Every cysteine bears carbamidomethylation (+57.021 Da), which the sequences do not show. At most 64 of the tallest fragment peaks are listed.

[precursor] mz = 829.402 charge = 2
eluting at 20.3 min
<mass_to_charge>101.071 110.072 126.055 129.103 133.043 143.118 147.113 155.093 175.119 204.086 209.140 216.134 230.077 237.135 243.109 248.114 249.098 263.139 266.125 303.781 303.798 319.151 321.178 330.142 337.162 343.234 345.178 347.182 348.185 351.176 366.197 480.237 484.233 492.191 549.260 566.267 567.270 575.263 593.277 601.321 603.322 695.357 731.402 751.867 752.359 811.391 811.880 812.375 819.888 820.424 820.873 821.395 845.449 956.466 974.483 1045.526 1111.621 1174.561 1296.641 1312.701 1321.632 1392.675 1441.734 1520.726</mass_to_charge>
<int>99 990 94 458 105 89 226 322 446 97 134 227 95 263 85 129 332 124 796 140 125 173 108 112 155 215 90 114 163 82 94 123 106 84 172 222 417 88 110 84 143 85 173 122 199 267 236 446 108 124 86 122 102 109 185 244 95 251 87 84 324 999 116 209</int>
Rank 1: HQAFEAEIEANKDR
How sure: secure
Modifications: none
Molecular formula: C70H108N22O25
Intensity explained: 47%
Backbone bonds with an ion: 9 of 13
From protein: Spectrin alpha chain, non-erythrocytic 1-like (LOC116308157, A0A6P8J9G7)
Protein positions: 1538-1551
Order taken from the database: I8-E9, A10-D13
Peaks accounted for: 101.07 Imm-Q | 110.07 Imm-H | 175.12 y1 | 248.11 b2-H2O | 249.10 b2-NH3 | 266.13 b2 | 319.15 b3-H2O | 337.16 b3 | 484.23 b4 | 603.32 y5 | 751.87 y13-H2O++ | 752.36 y13-NH3++ | 845.45 y7 | 956.47 y8-H2O | 974.48 y8 | 1045.53 y9 | 1174.56 y10 | 1321.63 y11 | 1392.68 y12 | 1520.73 y13

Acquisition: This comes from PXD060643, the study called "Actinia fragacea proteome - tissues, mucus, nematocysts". The origin of the sample is Actinia fragacea. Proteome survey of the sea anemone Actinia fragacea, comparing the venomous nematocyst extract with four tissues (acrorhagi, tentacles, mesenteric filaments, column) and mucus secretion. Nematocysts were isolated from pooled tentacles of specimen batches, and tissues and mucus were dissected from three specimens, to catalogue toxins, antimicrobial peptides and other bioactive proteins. Conditions of this sample: extract: SDT buffer protein extract, trypsin digest. Protease: trypsin. The fragmentation method was HCD, and the measurements were made on Q Exactive HF.